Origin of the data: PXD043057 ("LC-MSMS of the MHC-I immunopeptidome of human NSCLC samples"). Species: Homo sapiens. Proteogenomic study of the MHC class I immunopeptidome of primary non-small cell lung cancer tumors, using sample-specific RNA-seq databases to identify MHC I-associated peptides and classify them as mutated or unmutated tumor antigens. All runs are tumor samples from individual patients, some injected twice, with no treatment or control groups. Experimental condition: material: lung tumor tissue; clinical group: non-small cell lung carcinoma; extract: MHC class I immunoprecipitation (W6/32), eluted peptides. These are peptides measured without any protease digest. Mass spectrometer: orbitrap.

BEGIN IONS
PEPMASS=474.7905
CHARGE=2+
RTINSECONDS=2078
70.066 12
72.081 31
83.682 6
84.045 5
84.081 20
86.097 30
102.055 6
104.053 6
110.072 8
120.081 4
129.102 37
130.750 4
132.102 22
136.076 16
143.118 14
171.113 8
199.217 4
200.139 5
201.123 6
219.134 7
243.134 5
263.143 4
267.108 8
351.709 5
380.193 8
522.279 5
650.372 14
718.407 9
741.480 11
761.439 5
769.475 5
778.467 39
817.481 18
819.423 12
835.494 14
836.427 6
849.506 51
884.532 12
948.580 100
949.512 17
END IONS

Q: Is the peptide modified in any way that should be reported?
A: None to report.

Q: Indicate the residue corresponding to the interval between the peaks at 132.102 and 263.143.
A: The step is 131.041; methionine (M) has residue mass 131.040 and matches it.

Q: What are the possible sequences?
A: VAKKKMML [firm]

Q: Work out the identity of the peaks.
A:
| m/z | ion |
|---|---|
| 72.08 | imm. V |
| 84.08 | imm. K-NH3 |
| 86.10 | imm. L/I |
| 104.05 | imm. M |
| 132.10 | y1 |
| 143.12 | a2 |
| 171.11 | b2 |
| 200.14 | internal AK |
| 263.14 | y2 |
| 522.28 | y4 |
| 650.37 | y5 |
| 761.44 | y6-NH3 |
| 778.47 | y6 |
| 817.48 | b7 |
| 849.51 | y7 |
| 948.58 | p |